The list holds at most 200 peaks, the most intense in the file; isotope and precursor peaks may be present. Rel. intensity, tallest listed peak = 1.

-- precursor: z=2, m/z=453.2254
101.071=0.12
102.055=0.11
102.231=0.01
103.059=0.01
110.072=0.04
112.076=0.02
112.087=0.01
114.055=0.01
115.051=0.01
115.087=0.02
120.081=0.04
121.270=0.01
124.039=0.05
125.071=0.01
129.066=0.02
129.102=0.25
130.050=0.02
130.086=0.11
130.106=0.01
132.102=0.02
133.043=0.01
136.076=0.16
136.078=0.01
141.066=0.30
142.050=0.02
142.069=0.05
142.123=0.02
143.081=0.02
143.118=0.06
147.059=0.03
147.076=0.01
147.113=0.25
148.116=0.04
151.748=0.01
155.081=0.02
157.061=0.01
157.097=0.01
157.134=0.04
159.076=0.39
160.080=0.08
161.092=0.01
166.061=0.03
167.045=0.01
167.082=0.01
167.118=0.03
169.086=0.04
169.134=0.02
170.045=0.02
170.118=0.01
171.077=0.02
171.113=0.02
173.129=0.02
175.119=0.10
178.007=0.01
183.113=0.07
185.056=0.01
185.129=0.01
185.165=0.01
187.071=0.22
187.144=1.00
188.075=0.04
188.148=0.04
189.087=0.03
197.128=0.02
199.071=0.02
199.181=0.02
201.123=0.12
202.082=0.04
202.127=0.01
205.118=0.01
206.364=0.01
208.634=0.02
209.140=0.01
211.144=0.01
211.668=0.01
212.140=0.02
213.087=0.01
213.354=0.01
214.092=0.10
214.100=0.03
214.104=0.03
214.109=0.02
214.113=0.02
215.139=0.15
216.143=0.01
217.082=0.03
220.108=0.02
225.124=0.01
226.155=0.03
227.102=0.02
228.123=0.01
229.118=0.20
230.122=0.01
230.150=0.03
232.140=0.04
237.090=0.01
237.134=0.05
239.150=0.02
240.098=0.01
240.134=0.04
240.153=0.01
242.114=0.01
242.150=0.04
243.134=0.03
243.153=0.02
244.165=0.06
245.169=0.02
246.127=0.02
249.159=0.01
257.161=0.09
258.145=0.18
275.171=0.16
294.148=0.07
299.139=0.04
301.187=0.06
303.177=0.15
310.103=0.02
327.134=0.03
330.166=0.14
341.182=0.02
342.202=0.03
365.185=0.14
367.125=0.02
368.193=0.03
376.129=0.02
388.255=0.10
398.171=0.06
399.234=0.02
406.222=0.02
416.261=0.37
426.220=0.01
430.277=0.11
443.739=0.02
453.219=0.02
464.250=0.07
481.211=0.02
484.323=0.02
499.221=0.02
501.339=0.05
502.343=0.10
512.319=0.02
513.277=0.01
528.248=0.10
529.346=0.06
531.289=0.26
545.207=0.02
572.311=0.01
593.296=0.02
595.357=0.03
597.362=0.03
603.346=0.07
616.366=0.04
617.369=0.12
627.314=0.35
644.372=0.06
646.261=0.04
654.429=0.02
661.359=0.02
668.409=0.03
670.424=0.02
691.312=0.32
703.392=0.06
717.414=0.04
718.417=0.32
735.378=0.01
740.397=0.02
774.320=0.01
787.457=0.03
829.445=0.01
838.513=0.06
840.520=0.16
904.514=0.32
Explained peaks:
129.102	y(1)-H2O
130.086	y(1)-NH3
130.106	y(1)-H2O+i
136.076	Imm-Y
147.113	y(1)
148.116	y(1)+i
187.144	a(2)
188.148	a(2)+i
197.128	b(2)-H2O
215.139	b(2)
216.143	b(2)+i
230.150	y(2)-CH4SO
294.148	y(2)
301.187	y(3)-CH4SO
365.185	y(3)
398.171	internal-YYA
464.250	y(4)-CH4SO
528.248	y(4)
545.207	internal-YYAM[+15.9949]
627.314	y(5)-CH4SO
691.312	y(5)
740.397	y(6)-CH4SO
Suggested sequence: TLYYAM[+15.9949]K
Certainty: confident
Modified residues: oxidation on M6
Monoisotopic mass: 904.4364 Da
Explained intensity: 31%
Bond coverage: 5 of 6
From protein: Annexin A5 (ANXA5, P08758)
Taxon: Homo sapiens
Measured neutral mass: 904.436 Da
Specificity: one end was not made by the enzyme
Residues whose order the peaks leave open: T1-L2

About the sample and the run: Origin (species): Homo sapiens. Conditions of this sample: strain: U2OS; material: cell lysate pull-down (bound fraction); extract: nanotrap immunoprecipitation. The protease used was trypsin. These spectra were measured on Q Exactive HF. Peaks come from MaxQuant's processed lists, in which most multiply charged fragments are given as 1+.